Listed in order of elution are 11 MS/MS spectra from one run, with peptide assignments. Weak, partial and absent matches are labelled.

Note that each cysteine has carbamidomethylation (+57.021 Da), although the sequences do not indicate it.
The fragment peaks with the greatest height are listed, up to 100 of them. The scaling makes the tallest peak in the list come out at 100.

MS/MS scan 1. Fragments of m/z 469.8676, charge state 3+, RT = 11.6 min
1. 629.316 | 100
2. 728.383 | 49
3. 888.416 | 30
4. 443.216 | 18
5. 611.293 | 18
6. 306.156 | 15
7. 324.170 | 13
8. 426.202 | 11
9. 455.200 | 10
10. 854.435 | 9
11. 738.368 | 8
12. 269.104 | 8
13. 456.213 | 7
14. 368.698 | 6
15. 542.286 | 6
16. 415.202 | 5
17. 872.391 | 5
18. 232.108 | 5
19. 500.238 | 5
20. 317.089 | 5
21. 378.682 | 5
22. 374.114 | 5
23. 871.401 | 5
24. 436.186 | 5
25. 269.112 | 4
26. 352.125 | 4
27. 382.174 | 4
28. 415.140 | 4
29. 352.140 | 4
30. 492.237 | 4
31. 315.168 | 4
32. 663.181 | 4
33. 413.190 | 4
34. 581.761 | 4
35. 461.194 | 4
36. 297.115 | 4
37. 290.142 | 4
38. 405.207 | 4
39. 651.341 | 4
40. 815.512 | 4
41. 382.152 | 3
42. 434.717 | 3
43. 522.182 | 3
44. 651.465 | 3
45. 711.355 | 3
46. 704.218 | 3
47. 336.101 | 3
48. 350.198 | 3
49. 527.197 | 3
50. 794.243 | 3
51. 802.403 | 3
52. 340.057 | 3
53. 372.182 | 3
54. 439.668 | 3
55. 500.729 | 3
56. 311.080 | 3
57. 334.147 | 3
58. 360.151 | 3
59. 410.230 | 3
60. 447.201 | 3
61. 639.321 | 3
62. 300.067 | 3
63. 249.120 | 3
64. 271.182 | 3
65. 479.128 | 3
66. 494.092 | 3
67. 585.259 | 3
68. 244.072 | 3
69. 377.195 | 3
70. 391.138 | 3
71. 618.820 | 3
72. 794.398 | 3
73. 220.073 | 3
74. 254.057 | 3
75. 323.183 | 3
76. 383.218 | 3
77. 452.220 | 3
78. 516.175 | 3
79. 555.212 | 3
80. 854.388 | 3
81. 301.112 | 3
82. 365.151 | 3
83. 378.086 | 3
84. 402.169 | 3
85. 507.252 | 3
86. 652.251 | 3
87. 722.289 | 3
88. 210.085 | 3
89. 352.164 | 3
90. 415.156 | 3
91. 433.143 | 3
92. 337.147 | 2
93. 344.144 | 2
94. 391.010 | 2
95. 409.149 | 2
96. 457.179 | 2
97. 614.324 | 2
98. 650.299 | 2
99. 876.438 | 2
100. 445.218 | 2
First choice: CSSGQCVSVHMR
ID confidence: secure, 99%
Matched peaks: 220.073 a2+; 269.104 int HM; 306.156 y2+; 315.168 y5++; 317.089 b3-H2O+; 360.151 int SSGQ; 374.114 b4-H2O+; 443.216 y3+; 542.286 y4+; 611.293 y5-H2O+; 629.316 y5+; 663.181 b6-NH3+; 711.355 y6-NH3+; 728.383 y6+; 871.401 y7-NH3+; 888.416 y7+

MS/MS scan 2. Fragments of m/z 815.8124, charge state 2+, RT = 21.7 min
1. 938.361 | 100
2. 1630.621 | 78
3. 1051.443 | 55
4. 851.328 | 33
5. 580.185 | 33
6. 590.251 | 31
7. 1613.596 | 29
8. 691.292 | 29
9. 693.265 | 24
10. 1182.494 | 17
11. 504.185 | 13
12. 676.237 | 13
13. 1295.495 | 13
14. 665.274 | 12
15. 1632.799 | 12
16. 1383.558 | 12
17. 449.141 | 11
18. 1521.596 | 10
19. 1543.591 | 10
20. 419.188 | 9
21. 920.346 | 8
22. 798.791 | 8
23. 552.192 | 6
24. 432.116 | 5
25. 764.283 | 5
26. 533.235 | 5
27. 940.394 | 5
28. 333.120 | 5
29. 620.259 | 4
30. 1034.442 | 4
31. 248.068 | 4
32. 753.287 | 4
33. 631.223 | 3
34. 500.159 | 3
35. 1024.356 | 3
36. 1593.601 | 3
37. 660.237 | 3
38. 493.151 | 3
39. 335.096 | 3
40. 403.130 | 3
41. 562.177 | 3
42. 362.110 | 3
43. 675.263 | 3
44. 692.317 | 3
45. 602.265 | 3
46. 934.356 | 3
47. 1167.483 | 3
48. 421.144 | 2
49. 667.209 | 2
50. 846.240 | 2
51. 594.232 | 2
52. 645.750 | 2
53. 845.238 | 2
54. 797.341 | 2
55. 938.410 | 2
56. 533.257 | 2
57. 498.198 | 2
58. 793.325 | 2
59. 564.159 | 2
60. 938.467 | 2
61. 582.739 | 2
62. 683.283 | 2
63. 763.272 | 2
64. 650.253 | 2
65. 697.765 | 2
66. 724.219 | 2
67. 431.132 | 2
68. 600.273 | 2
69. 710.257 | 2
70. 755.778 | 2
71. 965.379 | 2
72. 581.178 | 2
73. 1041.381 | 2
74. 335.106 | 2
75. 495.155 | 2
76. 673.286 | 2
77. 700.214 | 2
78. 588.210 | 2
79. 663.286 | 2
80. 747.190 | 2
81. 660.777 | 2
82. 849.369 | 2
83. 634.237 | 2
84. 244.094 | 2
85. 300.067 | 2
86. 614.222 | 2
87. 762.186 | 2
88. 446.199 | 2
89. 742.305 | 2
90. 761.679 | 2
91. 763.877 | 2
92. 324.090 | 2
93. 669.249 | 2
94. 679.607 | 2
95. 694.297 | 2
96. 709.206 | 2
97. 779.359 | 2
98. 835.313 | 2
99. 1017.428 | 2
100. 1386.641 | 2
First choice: SCSNMLSCTGNEDR
ID confidence: secure, 99%
Matched peaks: 244.094 int NE; 248.068 b2+; 333.120 int SNM; 335.106 b3+; 362.110 int CSN; 419.188 y3+; 431.132 b4-H2O+; 432.116 b4-NH3+; 449.141 b4+; 493.151 int CSNM; 533.235 y4+; 552.192 a5+; 562.177 b5-H2O+; 580.185 b5+; 582.739 y10-H2O++; 590.251 y5+; 665.274 a6+; 673.286 y6-H2O+; 675.263 b6-H2O+; 676.237 b6-NH3+; 683.283 y12-H2O++; 691.292 y6+; 693.265 b6+; 763.272 b7-NH3+; 851.328 y7+; 920.346 y8-H2O+; 938.361 y8+; 1024.356 b9-NH3+; 1041.381 b9+; 1051.443 y9+; 1182.494 y10+; 1383.558 y12+; 1543.591 y13+; 1630.621 precursor+

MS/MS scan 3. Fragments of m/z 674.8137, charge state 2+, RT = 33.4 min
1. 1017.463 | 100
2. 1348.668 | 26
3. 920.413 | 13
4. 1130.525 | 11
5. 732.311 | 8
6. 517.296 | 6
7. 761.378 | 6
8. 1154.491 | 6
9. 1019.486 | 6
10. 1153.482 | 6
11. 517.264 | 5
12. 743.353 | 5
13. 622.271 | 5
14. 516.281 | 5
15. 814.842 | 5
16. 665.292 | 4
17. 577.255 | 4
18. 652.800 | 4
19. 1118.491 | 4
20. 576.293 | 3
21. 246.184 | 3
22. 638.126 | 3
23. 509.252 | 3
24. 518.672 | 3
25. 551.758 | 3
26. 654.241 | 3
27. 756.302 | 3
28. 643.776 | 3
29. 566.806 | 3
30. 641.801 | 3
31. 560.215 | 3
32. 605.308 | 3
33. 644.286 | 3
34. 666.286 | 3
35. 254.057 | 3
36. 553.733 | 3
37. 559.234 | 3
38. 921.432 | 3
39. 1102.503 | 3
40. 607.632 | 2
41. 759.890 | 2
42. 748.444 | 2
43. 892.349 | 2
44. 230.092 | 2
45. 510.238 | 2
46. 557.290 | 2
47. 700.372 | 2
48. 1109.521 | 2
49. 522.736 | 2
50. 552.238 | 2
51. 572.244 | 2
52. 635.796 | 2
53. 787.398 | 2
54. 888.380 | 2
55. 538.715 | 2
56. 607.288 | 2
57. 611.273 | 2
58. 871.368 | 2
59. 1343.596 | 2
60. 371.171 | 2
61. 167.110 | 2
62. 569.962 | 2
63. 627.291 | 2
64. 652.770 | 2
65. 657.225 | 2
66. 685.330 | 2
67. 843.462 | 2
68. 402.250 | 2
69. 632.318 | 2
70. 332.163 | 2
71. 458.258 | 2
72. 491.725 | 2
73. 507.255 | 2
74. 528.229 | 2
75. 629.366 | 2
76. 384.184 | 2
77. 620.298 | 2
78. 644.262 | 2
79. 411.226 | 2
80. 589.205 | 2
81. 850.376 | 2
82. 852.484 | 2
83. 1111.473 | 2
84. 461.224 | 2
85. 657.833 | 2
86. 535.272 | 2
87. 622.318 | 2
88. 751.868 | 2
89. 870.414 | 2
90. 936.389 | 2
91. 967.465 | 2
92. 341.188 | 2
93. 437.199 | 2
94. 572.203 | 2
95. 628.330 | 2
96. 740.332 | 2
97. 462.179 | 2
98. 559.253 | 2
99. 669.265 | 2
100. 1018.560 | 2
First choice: SMIPCQDSPSVK
ID confidence: probable, 90%
Matched peaks: 246.184 y2+; 332.163 b3+; 371.171 int IPC; 517.296 y5+; 632.318 y6+; 743.353 y7-NH3+; 920.413 y8+; 1017.463 y9+

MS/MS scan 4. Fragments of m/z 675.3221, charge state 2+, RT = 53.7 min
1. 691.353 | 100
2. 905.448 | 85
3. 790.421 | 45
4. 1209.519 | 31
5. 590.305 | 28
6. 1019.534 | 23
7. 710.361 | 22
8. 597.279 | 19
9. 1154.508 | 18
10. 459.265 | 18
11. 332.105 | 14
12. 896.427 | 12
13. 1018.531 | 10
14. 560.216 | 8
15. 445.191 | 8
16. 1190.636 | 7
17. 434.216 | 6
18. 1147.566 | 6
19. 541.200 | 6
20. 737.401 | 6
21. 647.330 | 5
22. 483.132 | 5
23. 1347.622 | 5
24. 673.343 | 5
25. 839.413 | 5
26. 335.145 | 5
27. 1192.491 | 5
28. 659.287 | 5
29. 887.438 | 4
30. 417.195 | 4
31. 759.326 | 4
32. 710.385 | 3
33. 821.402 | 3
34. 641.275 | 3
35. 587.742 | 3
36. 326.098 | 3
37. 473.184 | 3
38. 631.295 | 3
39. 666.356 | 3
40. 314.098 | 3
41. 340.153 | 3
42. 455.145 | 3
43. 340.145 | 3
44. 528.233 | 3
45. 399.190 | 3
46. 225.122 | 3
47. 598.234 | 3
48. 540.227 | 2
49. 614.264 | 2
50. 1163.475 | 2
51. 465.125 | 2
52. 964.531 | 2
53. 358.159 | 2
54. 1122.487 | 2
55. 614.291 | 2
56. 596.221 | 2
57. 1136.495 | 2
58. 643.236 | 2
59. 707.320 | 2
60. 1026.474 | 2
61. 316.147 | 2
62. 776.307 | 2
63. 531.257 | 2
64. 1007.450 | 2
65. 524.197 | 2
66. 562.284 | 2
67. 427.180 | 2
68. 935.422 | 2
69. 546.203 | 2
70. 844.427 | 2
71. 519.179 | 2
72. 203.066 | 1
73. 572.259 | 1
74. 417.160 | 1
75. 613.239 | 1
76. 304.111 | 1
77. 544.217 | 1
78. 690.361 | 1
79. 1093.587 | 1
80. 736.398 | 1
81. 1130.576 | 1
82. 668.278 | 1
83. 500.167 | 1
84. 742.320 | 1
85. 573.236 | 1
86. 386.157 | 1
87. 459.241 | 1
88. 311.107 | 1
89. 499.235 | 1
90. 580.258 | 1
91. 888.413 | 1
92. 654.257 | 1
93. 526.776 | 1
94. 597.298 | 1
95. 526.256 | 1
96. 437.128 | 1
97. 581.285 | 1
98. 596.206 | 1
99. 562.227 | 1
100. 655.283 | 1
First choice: SDELDVTMGNIR
ID confidence: secure, 99%
Matched peaks: 203.066 b2+; 304.111 a3+; 314.098 b3-H2O+; 316.147 int DVT; 332.105 b3+; 358.159 int DEL; 417.195 a4+; 427.180 b4-H2O+; 445.191 b4+; 459.265 y4+; 473.184 int DELD; 560.216 b5+; 590.305 y5+; 631.295 a6+; 641.275 b6-H2O+; 659.287 b6+; 673.343 y6-H2O+; 691.353 y6+; 742.320 b7-H2O+; 790.421 y7+; 887.438 y8-H2O+; 888.413 y8-NH3+; 905.448 y8+; 1018.531 y9+; 1147.566 y10+

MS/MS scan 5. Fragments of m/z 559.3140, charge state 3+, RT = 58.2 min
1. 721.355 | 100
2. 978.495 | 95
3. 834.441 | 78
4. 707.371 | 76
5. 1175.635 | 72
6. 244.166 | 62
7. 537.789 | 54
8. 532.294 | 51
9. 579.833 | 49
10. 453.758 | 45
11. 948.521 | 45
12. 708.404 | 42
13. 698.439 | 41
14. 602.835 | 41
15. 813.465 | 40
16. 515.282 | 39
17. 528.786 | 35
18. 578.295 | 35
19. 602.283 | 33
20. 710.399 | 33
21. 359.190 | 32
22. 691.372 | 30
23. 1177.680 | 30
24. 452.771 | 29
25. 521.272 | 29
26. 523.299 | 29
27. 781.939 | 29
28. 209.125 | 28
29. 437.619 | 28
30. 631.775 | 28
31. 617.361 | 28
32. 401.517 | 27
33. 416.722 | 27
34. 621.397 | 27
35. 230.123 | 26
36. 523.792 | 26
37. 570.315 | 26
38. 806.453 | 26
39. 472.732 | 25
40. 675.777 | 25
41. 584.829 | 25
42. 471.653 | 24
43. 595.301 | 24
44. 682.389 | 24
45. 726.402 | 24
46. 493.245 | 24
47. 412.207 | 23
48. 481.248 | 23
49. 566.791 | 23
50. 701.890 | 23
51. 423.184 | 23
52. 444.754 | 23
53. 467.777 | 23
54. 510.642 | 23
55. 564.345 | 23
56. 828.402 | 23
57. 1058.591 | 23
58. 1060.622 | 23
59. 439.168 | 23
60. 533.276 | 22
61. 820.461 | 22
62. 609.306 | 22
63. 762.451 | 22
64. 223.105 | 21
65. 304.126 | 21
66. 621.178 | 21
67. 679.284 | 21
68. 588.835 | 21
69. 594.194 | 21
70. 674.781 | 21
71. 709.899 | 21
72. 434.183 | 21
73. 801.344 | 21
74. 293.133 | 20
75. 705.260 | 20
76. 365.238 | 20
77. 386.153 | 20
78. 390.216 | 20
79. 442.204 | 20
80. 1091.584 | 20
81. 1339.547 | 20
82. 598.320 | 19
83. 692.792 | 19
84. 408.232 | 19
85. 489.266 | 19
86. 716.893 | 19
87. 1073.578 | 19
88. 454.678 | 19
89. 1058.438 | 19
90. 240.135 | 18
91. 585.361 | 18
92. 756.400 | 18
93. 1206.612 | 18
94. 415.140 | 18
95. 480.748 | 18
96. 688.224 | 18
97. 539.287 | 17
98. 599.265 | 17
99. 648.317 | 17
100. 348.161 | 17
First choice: EKGQGLLHDLILDPK
ID confidence: secure, 99%
Matched peaks: 240.135 b2-H2O+; 244.166 y2+; 359.190 y3+; 480.748 b9-H2O++; 481.248 b9-NH3++; 523.299 y9-H2O++; 523.792 y9-NH3++; 537.789 b10-NH3++; 585.361 y5+; 602.835 b11++; 617.361 y11++; 698.439 y6+; 708.404 b7-H2O+; 709.899 y13++; 710.399 y13++ isotope; 716.893 b13++; 726.402 b7+; 756.400 b14-H2O++; 813.465 y7+; 978.495 b9+; 1073.578 b10-H2O+; 1091.584 b10+

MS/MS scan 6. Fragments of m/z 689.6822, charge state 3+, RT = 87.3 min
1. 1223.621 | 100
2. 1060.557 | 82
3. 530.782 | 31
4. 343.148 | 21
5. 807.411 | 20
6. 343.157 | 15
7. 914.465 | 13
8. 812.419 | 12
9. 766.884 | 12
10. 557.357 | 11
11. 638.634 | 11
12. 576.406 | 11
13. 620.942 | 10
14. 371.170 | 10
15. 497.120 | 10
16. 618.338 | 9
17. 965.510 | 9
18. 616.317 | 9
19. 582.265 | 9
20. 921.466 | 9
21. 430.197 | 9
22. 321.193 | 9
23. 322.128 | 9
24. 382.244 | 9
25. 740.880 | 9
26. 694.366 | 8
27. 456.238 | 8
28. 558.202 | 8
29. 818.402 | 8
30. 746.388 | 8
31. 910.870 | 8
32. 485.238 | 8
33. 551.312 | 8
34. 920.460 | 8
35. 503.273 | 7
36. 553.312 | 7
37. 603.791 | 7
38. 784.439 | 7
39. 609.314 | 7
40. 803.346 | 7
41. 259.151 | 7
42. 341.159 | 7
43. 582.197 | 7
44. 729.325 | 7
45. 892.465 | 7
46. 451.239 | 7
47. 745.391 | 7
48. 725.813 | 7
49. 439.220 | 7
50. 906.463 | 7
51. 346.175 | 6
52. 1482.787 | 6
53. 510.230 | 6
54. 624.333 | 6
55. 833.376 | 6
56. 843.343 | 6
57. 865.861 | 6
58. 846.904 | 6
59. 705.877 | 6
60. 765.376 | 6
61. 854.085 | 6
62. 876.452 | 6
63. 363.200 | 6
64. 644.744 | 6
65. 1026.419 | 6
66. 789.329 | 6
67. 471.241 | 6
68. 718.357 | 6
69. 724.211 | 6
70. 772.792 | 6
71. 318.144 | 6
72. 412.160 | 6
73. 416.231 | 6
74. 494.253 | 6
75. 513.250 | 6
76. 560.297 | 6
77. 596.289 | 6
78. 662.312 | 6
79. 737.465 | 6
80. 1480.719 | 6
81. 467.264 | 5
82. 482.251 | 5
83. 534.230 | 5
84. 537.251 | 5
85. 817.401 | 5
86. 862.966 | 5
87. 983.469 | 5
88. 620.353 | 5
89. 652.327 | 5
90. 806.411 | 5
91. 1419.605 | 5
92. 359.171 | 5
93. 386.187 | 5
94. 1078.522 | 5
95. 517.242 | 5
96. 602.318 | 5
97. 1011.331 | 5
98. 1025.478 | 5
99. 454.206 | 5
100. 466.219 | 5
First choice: DINLMASVYPAFQHLGYK
ID confidence: probable, 90%
Matched peaks: 343.157 b3+; 359.171 int NLM; 439.220 b4-NH3+; 456.238 b4+; 482.251 y8++; 530.782 y9++; 603.791 y10-NH3++; 694.366 int PAFQHL; 740.880 y13++; 745.391 y6+; 806.411 y14++; 892.465 y7+; 1060.557 y9+; 1223.621 y10+

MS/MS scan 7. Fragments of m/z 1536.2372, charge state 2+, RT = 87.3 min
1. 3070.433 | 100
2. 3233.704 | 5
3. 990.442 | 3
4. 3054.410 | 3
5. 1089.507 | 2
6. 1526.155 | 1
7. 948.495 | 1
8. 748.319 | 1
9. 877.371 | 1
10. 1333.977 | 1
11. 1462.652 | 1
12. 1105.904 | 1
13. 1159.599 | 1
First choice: VVTVDTNFAPFDQQYGSIVLEDSQENR
ID confidence: uncertain, 60%
Matched peaks: 748.319 y6+; 877.371 y7+; 990.442 y8+; 1089.507 y9+

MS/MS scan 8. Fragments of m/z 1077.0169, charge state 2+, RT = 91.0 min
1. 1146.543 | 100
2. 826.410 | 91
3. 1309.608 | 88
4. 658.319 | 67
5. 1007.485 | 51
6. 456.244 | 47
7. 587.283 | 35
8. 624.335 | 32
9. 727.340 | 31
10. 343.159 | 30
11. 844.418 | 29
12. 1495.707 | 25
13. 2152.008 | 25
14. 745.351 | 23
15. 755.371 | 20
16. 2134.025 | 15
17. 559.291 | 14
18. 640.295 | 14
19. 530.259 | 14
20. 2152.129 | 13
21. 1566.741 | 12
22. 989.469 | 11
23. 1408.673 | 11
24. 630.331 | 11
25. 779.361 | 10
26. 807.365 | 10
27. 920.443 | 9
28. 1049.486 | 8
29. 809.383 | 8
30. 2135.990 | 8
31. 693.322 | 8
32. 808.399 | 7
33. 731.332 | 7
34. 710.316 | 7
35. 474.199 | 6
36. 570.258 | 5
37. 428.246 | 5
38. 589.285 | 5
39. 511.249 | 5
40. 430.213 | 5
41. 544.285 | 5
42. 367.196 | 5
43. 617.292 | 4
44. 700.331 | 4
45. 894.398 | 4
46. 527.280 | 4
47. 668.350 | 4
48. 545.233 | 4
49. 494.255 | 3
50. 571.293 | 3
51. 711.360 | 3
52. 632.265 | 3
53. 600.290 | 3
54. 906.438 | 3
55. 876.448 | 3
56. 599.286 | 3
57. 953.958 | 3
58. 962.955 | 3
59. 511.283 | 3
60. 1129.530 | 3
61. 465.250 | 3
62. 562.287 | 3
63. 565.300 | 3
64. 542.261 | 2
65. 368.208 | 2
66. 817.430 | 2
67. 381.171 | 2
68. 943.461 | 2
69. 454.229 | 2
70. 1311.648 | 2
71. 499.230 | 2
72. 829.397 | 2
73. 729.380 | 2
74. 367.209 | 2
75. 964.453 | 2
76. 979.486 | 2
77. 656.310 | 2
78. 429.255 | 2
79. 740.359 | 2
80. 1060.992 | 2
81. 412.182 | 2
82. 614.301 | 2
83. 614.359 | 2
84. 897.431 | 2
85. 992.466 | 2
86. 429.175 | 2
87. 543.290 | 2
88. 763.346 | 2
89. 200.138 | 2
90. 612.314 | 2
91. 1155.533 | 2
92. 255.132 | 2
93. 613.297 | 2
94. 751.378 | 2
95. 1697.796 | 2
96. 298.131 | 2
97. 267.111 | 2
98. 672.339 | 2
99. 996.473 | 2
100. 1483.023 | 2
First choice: DINLMASVYPELNYYGYK
ID confidence: secure, 99%
Matched peaks: 343.159 b3+; 367.196 y3+; 428.246 a4+; 430.213 int NLMA; 454.229 int PELN; 456.244 b4+; 530.259 y4+; 559.291 a5+; 570.258 b5-NH3+; 587.283 b5+; 617.292 int PELNY; 658.319 b6+; 693.322 y5+; 727.340 b7-H2O+; 745.351 b7+; 807.365 y6+; 826.410 b8-H2O+; 844.418 b8+; 897.431 y15-NH3++; 920.443 y7+; 953.958 y16-H2O++; 962.955 y16++; 979.486 a9+; 989.469 b9-H2O+; 1007.485 b9+; 1049.486 y8+; 1146.543 y9+; 1309.608 y10+; 1408.673 y11+; 1495.707 y12+; 1566.741 y13+; 1697.796 y14+

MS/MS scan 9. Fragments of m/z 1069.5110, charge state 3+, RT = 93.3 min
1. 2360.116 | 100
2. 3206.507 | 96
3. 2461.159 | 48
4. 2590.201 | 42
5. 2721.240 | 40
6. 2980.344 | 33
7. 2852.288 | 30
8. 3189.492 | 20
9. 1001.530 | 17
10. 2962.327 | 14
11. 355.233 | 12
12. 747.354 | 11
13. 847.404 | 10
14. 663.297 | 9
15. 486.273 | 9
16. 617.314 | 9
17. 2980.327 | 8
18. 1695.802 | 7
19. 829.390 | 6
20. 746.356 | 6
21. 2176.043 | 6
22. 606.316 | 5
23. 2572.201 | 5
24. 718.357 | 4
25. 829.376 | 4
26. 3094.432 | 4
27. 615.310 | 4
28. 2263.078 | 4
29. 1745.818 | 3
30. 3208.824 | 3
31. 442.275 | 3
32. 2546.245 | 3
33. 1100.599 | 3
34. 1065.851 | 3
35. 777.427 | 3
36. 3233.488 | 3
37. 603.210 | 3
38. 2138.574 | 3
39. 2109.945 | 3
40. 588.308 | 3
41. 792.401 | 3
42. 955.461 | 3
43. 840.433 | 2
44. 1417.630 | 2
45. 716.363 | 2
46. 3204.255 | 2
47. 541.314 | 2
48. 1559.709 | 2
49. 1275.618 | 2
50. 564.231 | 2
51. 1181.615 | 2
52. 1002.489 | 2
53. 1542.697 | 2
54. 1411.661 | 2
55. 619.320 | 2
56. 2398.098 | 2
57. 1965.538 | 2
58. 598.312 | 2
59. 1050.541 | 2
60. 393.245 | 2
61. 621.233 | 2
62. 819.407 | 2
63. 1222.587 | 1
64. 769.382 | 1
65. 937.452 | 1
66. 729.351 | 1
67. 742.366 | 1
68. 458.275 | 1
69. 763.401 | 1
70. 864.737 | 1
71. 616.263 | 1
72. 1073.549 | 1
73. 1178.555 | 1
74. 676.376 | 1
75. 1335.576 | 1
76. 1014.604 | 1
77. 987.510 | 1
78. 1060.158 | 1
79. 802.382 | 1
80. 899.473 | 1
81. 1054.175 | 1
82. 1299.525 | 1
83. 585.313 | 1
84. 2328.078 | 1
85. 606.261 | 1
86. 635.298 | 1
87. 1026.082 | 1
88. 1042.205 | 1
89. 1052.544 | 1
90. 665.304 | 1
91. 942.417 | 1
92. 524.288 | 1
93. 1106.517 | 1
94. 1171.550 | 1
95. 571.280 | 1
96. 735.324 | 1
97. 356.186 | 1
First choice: LLQMMETPSPFSVSVFNDEVYWSDTKR
ID confidence: secure, 99%
Matched peaks: 355.233 b3+; 486.273 b4+; 588.308 y5-H2O+; 606.316 y5+; 615.310 int PSPFSV; 617.314 b5+; 718.357 a6+; 746.356 b6+; 792.401 y6+; 819.407 a7+; 829.390 b7-H2O+; 847.404 b7+; 937.452 y7-H2O+; 955.461 y7+; 1171.550 y20-H2O++; 1275.618 b11+; 1417.630 y24-H2O++; 1542.697 y12-NH3+; 1559.709 y12+; 1745.818 y14+; 2176.043 y18+; 2263.078 y19+; 2360.116 y20+; 2398.098 b21-NH3+; 2461.159 y21+; 2572.201 y22-H2O+; 2590.201 y22+; 2721.240 y23+; 2852.288 y24+; 2962.327 y25-H2O+; 2980.344 y25+; 3206.507 precursor+

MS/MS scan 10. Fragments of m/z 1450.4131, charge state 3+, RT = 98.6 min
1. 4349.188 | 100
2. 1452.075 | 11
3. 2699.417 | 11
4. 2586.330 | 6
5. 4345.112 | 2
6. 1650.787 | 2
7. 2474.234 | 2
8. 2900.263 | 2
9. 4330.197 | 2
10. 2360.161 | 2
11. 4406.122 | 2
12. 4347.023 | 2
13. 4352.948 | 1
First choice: ISDDKVQILELPYNGDDITMVLILPTEGTTLSEVVENM(+15.99)K
ID confidence: uncertain, 60%
Matched peaks: 1650.787 y15+; 2360.161 b21+; 2586.330 b23+; 2699.417 b24+; 4349.188 precursor+

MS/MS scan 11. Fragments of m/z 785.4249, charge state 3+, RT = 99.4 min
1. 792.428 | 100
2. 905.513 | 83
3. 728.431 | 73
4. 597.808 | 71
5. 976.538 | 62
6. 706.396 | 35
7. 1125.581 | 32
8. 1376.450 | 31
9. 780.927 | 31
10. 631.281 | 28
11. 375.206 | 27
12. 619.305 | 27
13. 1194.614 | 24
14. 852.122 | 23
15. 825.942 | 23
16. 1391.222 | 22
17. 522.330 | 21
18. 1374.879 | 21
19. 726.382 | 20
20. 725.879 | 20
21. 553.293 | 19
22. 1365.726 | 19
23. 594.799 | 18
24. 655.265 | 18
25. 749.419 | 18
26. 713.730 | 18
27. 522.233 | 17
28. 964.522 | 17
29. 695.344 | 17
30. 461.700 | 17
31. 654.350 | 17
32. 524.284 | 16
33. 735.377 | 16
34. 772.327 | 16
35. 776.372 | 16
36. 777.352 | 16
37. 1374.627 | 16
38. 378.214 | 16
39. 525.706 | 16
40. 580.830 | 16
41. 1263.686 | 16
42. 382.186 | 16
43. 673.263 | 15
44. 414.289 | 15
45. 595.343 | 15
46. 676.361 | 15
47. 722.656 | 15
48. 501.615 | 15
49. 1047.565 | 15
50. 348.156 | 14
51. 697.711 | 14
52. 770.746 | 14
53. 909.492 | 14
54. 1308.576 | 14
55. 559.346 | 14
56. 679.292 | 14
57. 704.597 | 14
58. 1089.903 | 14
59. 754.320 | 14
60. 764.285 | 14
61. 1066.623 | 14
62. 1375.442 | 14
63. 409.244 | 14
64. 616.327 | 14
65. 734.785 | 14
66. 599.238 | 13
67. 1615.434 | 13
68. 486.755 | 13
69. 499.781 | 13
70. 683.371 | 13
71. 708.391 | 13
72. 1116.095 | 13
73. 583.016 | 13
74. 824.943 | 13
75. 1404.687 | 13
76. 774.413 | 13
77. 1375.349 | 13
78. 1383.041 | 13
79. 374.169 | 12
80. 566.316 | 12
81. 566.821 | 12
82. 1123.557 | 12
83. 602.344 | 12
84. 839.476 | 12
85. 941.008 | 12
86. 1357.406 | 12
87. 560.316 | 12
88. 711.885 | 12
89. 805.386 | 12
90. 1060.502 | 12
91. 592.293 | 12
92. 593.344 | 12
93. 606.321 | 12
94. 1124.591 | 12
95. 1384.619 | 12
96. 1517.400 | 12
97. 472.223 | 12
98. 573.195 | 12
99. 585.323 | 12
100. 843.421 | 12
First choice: GKNIFFSPVGIAM(+15.99)ALSM(+15.99)LAVGAK
ID confidence: probable, 90%
Matched peaks: 348.156 int LSM(+15.99); 524.284 b10++; 553.293 y11-H2O++; 560.316 b5+; 580.830 b11++; 597.808 y12++; 654.350 y13++; 728.431 y8-CH4SO+; 774.413 y8-H2O+; 780.927 y16++; 792.428 y8+; 905.513 y9+; 976.538 y10+; 1047.565 b10+; 1194.614 y12+

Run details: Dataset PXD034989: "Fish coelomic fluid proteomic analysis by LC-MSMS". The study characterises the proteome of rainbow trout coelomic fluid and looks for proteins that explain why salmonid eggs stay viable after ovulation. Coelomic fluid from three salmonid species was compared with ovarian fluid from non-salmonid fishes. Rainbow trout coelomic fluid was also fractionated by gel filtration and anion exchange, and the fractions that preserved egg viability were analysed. Proteolysis: trypsin. MS/MS acquired on timsTOF Pro.